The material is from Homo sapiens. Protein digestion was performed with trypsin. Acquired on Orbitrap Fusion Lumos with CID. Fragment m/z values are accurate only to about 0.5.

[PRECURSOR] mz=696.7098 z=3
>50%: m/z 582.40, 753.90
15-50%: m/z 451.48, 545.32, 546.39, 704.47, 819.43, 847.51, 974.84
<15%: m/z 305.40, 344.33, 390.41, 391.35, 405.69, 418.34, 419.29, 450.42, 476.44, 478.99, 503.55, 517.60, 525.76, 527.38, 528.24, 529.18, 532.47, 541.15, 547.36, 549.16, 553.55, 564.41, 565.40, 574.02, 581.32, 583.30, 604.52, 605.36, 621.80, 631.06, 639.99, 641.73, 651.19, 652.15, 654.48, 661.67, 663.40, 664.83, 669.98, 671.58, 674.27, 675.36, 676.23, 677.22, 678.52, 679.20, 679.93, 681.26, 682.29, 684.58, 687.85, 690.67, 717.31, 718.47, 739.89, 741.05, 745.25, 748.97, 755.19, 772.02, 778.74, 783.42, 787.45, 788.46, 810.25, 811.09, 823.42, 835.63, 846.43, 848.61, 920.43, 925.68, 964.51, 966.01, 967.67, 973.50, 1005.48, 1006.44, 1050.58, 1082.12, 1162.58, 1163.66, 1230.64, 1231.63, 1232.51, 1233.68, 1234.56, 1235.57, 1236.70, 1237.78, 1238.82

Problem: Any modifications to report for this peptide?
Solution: Yes, modified as follows: a TMTpro tag on the N-terminus and a TMTpro tag on K13.

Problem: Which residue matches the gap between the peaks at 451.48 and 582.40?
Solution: gap=130.92; residue=methionine (M); residue mass=131.04

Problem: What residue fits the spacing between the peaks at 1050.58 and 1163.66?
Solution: Measured gap 113.08 versus residue mass 113.08: a match to leucine or isoleucine (L/I).

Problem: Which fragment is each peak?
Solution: 451.48 is y1; 582.40 is y2; 925.68 is y5; 823.42 is b5; 1050.58 is b7; 1163.66 is b8; 704.47 is b10 2+; 753.90 is b11 2+; 819.43 is b12 2+; 583.30 is y2 iso1

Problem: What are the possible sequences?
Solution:
* (+304.21)-SSSQENLLDEVMK(+304.21) | 0.99